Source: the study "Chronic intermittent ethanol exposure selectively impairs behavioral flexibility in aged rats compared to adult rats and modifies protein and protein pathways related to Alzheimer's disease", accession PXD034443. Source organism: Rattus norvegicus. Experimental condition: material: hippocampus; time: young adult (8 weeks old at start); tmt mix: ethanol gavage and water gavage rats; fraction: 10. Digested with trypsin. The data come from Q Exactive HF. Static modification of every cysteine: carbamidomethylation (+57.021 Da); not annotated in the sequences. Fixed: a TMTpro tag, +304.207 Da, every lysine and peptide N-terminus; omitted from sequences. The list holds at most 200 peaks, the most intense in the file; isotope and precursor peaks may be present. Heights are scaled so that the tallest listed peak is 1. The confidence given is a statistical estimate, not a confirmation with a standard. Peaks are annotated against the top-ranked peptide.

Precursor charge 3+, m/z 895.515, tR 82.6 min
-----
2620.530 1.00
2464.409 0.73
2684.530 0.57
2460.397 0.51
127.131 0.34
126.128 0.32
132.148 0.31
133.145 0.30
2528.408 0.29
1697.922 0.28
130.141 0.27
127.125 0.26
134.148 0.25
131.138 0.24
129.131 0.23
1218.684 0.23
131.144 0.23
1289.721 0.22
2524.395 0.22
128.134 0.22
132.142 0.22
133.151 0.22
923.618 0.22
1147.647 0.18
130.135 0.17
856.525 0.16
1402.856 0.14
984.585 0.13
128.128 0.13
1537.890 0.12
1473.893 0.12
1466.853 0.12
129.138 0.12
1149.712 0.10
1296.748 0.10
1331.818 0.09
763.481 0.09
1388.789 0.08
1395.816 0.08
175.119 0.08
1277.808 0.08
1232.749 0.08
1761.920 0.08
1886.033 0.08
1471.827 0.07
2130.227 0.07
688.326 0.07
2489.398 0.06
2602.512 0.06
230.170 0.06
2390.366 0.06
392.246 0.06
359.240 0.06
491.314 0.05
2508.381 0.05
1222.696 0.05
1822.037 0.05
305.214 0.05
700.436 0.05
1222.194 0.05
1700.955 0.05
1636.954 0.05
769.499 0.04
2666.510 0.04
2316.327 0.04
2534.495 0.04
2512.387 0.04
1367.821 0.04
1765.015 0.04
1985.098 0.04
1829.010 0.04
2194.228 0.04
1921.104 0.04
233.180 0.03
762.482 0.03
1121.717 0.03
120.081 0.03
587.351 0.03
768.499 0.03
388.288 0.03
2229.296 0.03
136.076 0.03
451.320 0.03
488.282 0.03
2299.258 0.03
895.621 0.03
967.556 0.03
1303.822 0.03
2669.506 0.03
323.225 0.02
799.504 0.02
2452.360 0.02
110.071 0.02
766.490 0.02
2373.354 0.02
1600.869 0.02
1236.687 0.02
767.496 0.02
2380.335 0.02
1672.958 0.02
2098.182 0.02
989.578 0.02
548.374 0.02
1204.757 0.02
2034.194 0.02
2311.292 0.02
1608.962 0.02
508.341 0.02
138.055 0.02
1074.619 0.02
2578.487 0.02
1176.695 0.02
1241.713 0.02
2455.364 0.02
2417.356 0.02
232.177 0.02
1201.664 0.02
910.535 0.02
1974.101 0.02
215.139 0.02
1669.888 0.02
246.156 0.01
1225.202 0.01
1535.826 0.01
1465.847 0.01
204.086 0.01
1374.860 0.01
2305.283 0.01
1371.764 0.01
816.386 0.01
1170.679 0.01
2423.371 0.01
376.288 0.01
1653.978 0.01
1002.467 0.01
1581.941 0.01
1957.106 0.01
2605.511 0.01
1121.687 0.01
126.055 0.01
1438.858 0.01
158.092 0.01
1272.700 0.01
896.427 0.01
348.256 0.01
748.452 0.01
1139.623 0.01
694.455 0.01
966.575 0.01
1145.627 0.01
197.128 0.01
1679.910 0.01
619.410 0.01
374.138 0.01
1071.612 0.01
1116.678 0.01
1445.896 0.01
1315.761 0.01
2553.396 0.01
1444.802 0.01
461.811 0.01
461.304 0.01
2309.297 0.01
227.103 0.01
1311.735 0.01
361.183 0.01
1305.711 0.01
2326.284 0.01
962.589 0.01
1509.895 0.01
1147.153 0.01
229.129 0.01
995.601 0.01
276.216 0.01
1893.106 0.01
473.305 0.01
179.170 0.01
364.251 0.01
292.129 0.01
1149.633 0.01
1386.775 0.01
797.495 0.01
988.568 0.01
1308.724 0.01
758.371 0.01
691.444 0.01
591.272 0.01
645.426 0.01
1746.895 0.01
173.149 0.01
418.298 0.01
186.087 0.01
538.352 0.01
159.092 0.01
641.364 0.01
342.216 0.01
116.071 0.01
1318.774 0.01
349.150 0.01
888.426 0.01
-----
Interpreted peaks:
m/z 2684.530: precursor
m/z 127.131: reporter
m/z 126.128: reporter
m/z 132.148: reporter
m/z 133.145: reporter
m/z 1697.922: y16-CH4SO
m/z 130.141: reporter
m/z 127.125: reporter
m/z 134.148: reporter
m/z 131.138: reporter
m/z 129.131: reporter
m/z 1218.684: y11
m/z 131.144: reporter
m/z 1289.721: y12
m/z 128.134: reporter
m/z 132.142: reporter
m/z 133.151: reporter
m/z 923.618: b3
m/z 1147.647: y10
m/z 130.135: reporter
m/z 856.525: y8
m/z 1402.856: b8-CH4SO
m/z 984.585: y9
m/z 128.128: reporter
m/z 1537.890: b9
m/z 1473.893: b9-CH4SO
m/z 1466.853: b8
m/z 129.138: reporter
m/z 1149.712: b5
m/z 1296.748: b6
m/z 1331.818: b7-CH4SO
m/z 1388.789: y13
m/z 1395.816: b7
m/z 175.119: y1
m/z 1232.749: b6-CH4SO
m/z 1761.920: y16
m/z 1886.033: b12
m/z 1471.827: y14-CH4SO
m/z 2130.227: y17-CH4SO
m/z 392.246: b1
m/z 359.240: y3
m/z 491.314: b2
m/z 1822.037: b12-CH4SO
m/z 305.214: intact tag
m/z 700.436: y6
m/z 1700.955: b10
m/z 1636.954: b10-CH4SO
m/z 1367.821: a7
m/z 1765.015: b11-CH4SO
m/z 1985.098: b13
m/z 1829.010: b11
m/z 2194.228: y17
m/z 1921.104: b13-CH4SO
m/z 1121.717: a5
m/z 587.351: y5
m/z 2229.296: y18-CH4SO
m/z 136.076: Y immonium
m/z 488.282: y4
m/z 967.556: y9-NH3
m/z 799.504: y7
m/z 1600.869: y15-CH4SO
m/z 1672.958: a10
m/z 2098.182: b14
m/z 2034.194: b14-CH4SO
m/z 1201.664: y11-NH3
m/z 246.156: y2
m/z 1535.826: y14
m/z 1371.764: y13-NH3
m/z 1957.106: a13
m/z 1438.858: a8
m/z 158.092: y1-NH3
m/z 1272.700: y12-NH3
m/z 966.575: y9-H2O
m/z 374.138: int PEM[+15.9949]
m/z 2326.284: b16
m/z 1509.895: a9
m/z 1147.153: y18²⁺
m/z 229.129: y2-NH3
m/z 473.305: b2-H2O
m/z 364.251: a1
m/z 342.216: y3-NH3
m/z 349.150: int YQG
Proposed peptide: SVKPEM[+15.9949]VAAYQGVLVELAR 0.99
Theoretical neutral mass: 2683.5228 Da
Share of listed intensity explained: 63%
Bonds covered: 17 of 18
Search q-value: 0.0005
From protein: Neurochondrin (Ncdn, O35095)
Residues: 678-696
Cleavage: one end was not made by the enzyme